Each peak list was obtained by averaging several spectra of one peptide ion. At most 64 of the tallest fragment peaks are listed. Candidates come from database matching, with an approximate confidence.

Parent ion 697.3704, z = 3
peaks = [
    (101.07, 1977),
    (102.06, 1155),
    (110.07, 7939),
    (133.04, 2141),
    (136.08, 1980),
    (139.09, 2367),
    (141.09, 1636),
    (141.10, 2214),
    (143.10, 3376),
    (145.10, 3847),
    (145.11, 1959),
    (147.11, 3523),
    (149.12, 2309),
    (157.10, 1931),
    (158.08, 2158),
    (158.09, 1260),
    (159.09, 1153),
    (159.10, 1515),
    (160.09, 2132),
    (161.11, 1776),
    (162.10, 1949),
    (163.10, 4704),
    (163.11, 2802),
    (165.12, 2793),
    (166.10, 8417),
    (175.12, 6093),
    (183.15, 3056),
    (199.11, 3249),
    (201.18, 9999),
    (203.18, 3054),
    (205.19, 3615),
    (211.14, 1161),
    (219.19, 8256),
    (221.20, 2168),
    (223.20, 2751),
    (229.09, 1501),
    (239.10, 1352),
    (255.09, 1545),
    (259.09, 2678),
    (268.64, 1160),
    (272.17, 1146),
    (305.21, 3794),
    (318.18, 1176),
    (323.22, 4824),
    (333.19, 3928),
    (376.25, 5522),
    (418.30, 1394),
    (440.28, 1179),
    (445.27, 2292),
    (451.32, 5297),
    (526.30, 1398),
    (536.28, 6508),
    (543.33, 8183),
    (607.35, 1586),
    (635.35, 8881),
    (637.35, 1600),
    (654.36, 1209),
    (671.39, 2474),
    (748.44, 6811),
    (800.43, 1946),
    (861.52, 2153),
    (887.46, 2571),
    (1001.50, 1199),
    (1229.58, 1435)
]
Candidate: [iTRAQ8plex]-AC[Carbamidomethyl]VLLNNNSEQPIGTR
Estimated confidence: very high
Molecular formula: C80[13C]7H148N27[15N]O29S
Calculated monoisotopic mass: 2089.0893 Da
Source protein: Large ribosomal subunit protein uL14 (rplN, P0ADY3)
Residues: 83-98
Protein's organism: Escherichia coli
Order taken from the database: P12-I13, G14-T15
Interpreted peaks: 101.07 is imm. Q; 102.06 is imm. E; 133.04 is imm. C(cam); 158.09 is y1-17; 175.12 is y1; 272.17 is y5^2+; 305.21 is tag ion; 333.19 is y3; 376.25 is b1; 440.28 is internal VLLN; 526.30 is y5-17; 536.28 is b2; 543.33 is y5; 607.35 is a3; 635.35 is b3; 654.36 is y6-17; 671.39 is y6; 748.44 is b4; 800.43 is y7; 861.52 is b5; 887.46 is y8; 1001.50 is y9; 1229.58 is y11

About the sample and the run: Organism(s): Escherichia coli. Fragmentation: HCD.